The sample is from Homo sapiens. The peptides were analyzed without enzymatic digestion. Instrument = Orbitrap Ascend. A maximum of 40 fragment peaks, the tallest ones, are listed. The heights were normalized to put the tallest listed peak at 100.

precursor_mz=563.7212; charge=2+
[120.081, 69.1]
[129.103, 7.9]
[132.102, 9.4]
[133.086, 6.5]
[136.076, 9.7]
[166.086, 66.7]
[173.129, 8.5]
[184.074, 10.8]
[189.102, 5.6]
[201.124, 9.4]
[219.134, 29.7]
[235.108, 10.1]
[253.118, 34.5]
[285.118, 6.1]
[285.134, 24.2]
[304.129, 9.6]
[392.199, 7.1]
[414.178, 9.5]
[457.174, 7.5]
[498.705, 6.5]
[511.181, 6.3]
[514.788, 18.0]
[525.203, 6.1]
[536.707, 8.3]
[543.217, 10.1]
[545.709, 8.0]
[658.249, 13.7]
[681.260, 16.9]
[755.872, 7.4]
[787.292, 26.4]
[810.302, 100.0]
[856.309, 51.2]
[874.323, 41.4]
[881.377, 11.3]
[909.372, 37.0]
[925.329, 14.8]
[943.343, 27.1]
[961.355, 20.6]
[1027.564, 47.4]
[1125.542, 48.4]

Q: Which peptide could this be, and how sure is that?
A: FHEEDESSF, 0.99

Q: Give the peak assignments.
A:
  166.086 y1
  253.118 y2
  285.134 b2
  414.178 b3
  543.217 b4
  658.249 b5
  787.292 b6
  874.323 b7
  961.355 b8
  235.108 y2-H2O
  525.203 b4-H2O
  856.309 b7-H2O
  943.343 b8-H2O
  511.181 int(HEED)
  120.081 imm. F

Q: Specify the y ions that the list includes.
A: y1 and y2.

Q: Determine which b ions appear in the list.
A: b2, b3, b4, b5, b6, b7 and b8.

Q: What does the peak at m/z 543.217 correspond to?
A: That peak, m/z 543.217, is b4: the first 4 residues (FHEE), charge 1+.

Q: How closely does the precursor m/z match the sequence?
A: The deviation from the calculated m/z of 563.7198 is +2.5 ppm.